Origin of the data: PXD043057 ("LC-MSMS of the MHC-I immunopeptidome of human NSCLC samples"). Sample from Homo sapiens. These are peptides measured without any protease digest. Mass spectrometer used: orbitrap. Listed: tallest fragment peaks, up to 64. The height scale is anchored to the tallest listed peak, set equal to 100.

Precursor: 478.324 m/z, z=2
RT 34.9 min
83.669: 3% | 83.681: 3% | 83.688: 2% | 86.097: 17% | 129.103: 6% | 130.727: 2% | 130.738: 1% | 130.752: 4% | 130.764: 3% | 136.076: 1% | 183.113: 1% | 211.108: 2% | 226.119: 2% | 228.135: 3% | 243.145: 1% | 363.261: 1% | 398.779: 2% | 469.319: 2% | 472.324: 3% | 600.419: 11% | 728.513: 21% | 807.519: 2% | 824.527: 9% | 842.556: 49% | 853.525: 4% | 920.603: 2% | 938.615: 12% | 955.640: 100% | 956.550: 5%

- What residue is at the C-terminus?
  Leucine or isoleucine, L/I.

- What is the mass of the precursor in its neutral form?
  The neutral mass is 954.633 Da, from (m/z − 1.00728) × 2.

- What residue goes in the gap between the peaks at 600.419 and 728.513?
  For a gap of 128.094, the match is lysine (K), with residue mass 128.095.

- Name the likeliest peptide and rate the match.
  INKKRIAL - 95%

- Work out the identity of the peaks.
  precursor (955.640), y7 (842.556), y6 (728.513), immonium L/I (86.097), y5 (600.419), b2 (228.135), y4 (472.324), b7-NH3 (807.519), precursor-H2O++ (469.319), b2-NH3 (211.108)

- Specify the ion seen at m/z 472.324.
  m/z 472.324 is assigned as y4, that is, the last 4 residues (RIAL), charge 1+.

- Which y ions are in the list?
  y4, y5, y6 and y7.

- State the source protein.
  Large ribosomal subunit protein uL30 (RPL7, P18124), residues 162 to 169.

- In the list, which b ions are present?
  b2.